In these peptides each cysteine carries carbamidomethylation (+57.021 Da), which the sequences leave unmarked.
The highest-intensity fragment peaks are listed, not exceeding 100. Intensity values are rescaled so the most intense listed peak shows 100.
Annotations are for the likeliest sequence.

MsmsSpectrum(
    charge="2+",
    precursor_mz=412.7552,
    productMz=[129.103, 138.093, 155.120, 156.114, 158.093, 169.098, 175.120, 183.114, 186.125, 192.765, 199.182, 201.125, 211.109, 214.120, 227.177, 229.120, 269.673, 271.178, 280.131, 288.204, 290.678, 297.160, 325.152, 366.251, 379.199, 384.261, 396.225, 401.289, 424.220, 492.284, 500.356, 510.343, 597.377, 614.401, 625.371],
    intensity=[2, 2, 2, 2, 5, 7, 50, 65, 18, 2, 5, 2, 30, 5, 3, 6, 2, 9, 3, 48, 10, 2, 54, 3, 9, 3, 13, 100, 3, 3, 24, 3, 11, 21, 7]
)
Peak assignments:
ion	m/z
y1-NH3	158.093
y1	175.120
a2	183.114
internal VN-CO	186.125
internal LL-CO	199.182
b2	211.109
internal VN	214.120
internal LL	227.177
y2-NH3	271.178
y2	288.204
a3	297.160
b3	325.152
y3-NH3	384.261
a4	396.225
y3	401.289
b4	424.220
y4	500.356
y5-NH3	597.377
y5	614.401
Rank 1: [-17.0265]-QVNVLLR
Conf.: very high, 99%
Mods: cyclisation to pyroglutamate on the N-terminus
Elemental formula: C37H65N11O10
Monoisotopic mass: 823.4916 Da
Precursor error: +5.2 ppm
Backbone bonds with an ion: 5 of 6
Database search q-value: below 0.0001
Measured neutral mass: 823.496 Da
Residues whose order the peaks leave open: Q1-V2

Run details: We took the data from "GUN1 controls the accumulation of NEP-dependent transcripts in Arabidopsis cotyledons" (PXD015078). This sample is of Arabidopsis thaliana origin. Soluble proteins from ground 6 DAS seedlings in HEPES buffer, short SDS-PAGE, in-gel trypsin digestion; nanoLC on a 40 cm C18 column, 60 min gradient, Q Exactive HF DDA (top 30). Conditions of this sample: strain: Col-0; genotype: wild type; material: seedlings (cotyledons); treatment: lincomycin; time: 6 days after sowing; extract: soluble protein fraction. Enzyme: trypsin.